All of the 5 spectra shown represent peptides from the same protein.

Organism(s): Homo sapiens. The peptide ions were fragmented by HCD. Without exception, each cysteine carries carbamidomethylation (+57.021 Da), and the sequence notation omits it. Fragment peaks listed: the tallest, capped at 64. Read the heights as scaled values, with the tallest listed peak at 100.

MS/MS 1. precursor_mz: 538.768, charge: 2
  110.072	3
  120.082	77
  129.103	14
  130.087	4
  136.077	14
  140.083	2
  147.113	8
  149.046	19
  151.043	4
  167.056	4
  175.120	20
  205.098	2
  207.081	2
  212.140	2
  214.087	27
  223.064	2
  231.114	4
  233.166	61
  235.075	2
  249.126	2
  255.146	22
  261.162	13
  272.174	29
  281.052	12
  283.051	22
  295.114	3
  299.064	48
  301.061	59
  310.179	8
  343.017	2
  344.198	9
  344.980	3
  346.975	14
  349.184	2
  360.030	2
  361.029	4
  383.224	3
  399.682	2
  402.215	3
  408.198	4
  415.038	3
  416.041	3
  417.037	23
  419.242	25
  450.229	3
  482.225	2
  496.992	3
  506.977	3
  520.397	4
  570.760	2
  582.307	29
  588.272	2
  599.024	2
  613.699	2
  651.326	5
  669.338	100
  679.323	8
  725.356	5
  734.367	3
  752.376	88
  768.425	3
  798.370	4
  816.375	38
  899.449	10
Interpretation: LFM(ox)SYFPR
Estimated probability: 99%
Annotation:
120.082 → F immonium
136.077 → Y immonium
175.120 → y1
207.081 → M(ox)S-CO internal
233.166 → a2
235.075 → M(ox)S internal
255.146 → y2-NH3
261.162 → b2
272.174 → y2
295.114 → FM(ox) internal
344.198 → b3-CH4SO
399.682 → y6-H2O++
402.215 → y3-NH3
408.198 → b3
419.242 → y3
450.229 → y7-CH4SO++
482.225 → y7++
582.307 → y4
651.326 → y5-H2O
669.338 → y5
752.376 → y6-CH4SO
798.370 → y6-H2O
816.375 → y6
899.449 → y7-CH4SO

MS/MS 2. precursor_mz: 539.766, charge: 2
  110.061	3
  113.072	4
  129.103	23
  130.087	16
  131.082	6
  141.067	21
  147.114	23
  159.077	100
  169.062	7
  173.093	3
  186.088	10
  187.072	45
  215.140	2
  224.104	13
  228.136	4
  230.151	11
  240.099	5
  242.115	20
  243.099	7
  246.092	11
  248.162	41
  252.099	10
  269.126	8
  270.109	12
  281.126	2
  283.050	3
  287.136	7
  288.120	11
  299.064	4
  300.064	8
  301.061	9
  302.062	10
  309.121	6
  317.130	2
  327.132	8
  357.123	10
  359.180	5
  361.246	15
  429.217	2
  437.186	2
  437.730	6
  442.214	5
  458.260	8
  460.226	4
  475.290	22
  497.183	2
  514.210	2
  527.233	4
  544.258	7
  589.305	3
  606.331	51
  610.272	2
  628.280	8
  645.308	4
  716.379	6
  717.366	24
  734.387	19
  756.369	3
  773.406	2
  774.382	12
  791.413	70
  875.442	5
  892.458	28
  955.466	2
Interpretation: DATGQMNLTK
Estimated probability: 99%
Annotation:
129.103 → y1-H2O
130.087 → y1-NH3
147.114 → y1
159.077 → a2
169.062 → b2-H2O
173.093 → AT internal
186.088 → GQ internal
187.072 → b2
215.140 → LT internal
228.136 → NL internal
230.151 → y2-H2O
246.092 → MN internal
248.162 → y2
269.126 → TGQ-H2O internal
270.109 → b3-H2O
287.136 → TGQ internal
288.120 → b3
317.130 → GQM internal
327.132 → b4-H2O
361.246 → y3
437.730 → y8-H2O++
458.260 → y4-NH3
460.226 → MNLT internal
475.290 → y4
589.305 → y5-NH3
606.331 → y5
716.379 → y6-H2O
717.366 → y6-NH3
734.387 → y6
773.406 → y7-H2O
774.382 → y7-NH3
791.413 → y7
875.442 → y8-NH3
892.458 → y8

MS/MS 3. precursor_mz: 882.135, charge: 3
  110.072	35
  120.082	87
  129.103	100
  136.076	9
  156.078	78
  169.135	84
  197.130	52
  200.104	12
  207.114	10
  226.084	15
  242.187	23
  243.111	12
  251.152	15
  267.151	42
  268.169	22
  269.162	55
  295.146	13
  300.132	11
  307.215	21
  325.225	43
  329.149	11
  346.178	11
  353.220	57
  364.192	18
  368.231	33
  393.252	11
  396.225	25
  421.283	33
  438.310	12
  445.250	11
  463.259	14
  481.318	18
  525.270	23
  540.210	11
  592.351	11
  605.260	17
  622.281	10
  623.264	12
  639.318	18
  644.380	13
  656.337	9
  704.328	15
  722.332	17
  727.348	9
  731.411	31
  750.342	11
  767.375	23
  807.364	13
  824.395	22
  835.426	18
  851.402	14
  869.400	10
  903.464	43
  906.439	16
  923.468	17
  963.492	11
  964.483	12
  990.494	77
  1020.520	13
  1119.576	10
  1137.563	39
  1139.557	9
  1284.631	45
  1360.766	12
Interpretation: LKPVPVAQENQGVFFSGDSYLVLH
Estimated probability: 98%
Annotation:
110.072 → H immonium
120.082 → F immonium
136.076 → Y immonium
156.078 → y1
169.135 → PV-CO internal
197.130 → PV internal
200.104 → AQ internal
242.187 → b2
243.111 → NQ internal
251.152 → y2-H2O
267.151 → FF-CO internal
268.169 → PVA internal
269.162 → y2
295.146 → FF internal
300.132 → NQG internal
325.225 → KPV internal
329.149 → AQE internal
346.178 → SYL-H2O internal
364.192 → SYL internal
368.231 → y3
393.252 → PVPV internal
396.225 → PVAQ internal
421.283 → b4-NH3
438.310 → b4
463.259 → SYLV internal
481.318 → y4
525.270 → PVAQE internal
592.351 → PVPVAQ internal
644.380 → y5
731.411 → y6
903.464 → y8
906.439 → y16++
990.494 → y9
1137.563 → y10
1284.631 → y11
1360.766 → b13

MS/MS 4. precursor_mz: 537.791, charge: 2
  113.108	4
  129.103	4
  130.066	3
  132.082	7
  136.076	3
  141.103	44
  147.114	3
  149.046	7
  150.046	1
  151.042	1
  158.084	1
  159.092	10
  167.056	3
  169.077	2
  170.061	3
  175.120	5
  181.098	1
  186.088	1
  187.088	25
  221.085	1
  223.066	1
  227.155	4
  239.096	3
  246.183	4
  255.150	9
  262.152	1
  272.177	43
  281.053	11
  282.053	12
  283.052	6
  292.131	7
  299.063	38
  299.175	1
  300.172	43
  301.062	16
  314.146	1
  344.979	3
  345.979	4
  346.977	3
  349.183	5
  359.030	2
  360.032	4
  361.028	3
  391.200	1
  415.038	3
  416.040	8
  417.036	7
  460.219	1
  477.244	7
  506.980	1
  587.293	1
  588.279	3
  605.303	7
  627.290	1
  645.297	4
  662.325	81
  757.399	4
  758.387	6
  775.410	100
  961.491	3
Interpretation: LWIGQQSSR
Estimated probability: 99%
Annotation:
159.092 → W immonium
175.120 → y1
186.088 → GQ internal
262.152 → y2
272.177 → a2
299.175 → IGQ internal
300.172 → b2
314.146 → GQQ internal
349.183 → y3
460.219 → y4-NH3
477.244 → y4
587.293 → y5-H2O
588.279 → y5-NH3
605.303 → y5
645.297 → y6-NH3
662.325 → y6
757.399 → y7-H2O
758.387 → y7-NH3
775.410 → y7
961.491 → y8

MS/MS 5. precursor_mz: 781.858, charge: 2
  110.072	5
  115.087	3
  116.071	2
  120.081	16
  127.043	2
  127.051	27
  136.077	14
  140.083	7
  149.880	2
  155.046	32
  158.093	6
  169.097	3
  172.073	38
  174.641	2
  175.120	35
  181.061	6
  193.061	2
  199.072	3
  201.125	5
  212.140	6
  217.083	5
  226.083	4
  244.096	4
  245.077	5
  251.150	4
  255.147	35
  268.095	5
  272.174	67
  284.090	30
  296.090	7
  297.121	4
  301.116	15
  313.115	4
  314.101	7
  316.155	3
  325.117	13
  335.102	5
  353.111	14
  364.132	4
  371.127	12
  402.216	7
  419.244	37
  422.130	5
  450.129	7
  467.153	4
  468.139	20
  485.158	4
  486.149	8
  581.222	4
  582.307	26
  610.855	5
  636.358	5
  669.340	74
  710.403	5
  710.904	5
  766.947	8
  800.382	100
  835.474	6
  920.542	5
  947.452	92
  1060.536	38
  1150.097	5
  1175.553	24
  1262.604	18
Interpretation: GNESDLFMSYFPR
Estimated probability: 99%
Annotation:
120.081 → F immonium
136.077 → Y immonium
155.046 → b2-NH3
158.093 → y1-NH3
172.073 → b2
175.120 → y1
199.072 → ES-H2O internal
217.083 → ES internal
226.083 → NE-H2O internal
244.096 → NE internal
255.147 → y2-NH3
272.174 → y2
284.090 → b3-NH3
301.116 → b3
316.155 → SDL internal
371.127 → b4-NH3
402.216 → y3-NH3
419.244 → y3
486.149 → b5-NH3
582.307 → y4
669.340 → y5
800.382 → y6
947.452 → y7
1060.536 → y8
1175.553 → y9
1262.604 → y10

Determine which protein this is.
Macrophage-capping protein (CAPG, P40121).

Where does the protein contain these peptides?
LKPVPVAQENQGVFFSGDSYLVLH (29-52), LWIGQQSSR (63-71), GNESDLFMSYFPR (100-112), LFMSYFPR (105-112), DATGQMNLTK (256-265).

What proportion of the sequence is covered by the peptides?
The sequence coverage is 56 of 348 residues, equal to 16%.